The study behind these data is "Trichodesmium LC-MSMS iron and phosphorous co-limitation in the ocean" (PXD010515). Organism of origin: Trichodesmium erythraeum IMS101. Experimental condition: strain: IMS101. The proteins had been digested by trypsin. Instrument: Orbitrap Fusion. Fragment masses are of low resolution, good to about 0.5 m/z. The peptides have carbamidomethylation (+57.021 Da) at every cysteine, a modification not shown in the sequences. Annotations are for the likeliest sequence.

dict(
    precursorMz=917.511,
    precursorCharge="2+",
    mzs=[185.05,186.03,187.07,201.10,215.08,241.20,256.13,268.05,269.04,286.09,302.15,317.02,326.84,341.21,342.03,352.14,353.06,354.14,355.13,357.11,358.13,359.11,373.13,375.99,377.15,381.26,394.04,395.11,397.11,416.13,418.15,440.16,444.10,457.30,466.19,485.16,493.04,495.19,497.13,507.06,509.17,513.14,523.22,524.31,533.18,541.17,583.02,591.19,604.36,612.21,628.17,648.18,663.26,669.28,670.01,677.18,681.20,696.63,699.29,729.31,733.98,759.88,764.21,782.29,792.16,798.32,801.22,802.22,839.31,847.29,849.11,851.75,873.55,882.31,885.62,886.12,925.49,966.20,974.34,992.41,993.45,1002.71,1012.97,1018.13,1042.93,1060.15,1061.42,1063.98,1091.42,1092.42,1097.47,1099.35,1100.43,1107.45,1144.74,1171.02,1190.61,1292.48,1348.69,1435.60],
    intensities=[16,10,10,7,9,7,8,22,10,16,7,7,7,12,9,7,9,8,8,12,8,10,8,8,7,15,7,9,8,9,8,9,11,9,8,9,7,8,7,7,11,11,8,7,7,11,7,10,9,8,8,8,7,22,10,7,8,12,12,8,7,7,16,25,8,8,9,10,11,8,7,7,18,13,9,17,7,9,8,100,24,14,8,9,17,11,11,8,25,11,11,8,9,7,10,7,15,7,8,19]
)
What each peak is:
509.17,y5
669.28,y6 +C
782.29,y7 +L
992.41,y9 +PI
1091.42,y10 +V
1190.61,y11 +V
1348.69,y13 +GT
1435.60,y14 +S
185.05,b2 +LA
286.09,b3 +T
974.34,y9-H2O
268.05,b3-H2O
381.26,b4-H2O
993.45,y9 13C
1092.42,y10 13C
Proposed peptide: LATISGTVVPILCGSAFK, 0.99
Modifications: only the fixed ones; Molecular formula: C83H140N20O24S; Calculated monoisotopic mass: 1833.0070 Da; Bond coverage: 10 of 17; Taxon: Trichodesmium erythraeum